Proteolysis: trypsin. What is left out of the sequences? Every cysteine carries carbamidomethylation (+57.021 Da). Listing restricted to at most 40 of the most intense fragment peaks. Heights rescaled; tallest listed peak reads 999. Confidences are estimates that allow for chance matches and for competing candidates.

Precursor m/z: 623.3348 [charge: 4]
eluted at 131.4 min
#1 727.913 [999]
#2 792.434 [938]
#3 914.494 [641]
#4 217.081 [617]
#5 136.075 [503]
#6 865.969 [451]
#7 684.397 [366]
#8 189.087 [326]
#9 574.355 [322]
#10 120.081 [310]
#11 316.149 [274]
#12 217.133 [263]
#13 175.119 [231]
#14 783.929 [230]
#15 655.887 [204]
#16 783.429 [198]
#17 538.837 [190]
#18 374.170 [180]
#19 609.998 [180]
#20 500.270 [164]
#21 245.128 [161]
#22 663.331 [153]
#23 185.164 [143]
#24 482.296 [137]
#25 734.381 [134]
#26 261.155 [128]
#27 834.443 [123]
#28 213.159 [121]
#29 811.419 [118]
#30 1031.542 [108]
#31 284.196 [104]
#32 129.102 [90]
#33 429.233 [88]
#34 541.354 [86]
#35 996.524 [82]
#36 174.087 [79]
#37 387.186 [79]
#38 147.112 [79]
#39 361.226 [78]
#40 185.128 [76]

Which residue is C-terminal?
Arginine, i.e. R.

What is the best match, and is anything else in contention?
* SEVIAYPFESGYAITLAHPLRR, 99%

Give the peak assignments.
{"y1": 175.12, "y4": 541.35, "y8++": 482.30, "y9++": 538.84, "y10++": 574.36, "y11++": 655.89, "y12++": 684.40, "y13++": 727.91, "y14++": 792.43, "y15++": 865.97, "y16++": 914.49, "y16+++": 610.00, "y18++": 1031.54, "b2": 217.08, "b3": 316.15, "b4": 429.23, "b5": 500.27, "b6": 663.33, "y14-H2O++": 783.43, "y14-NH3++": 783.93, "a2": 189.09, "internal-IA": 185.13, "internal-VI-CO": 185.16, "internal-VI": 213.16, "internal-PF-CO": 217.13, "internal-PF": 245.13, "internal-VIA": 284.20, "internal-PFE": 374.17, "F immonium": 120.08, "Y immonium": 136.08}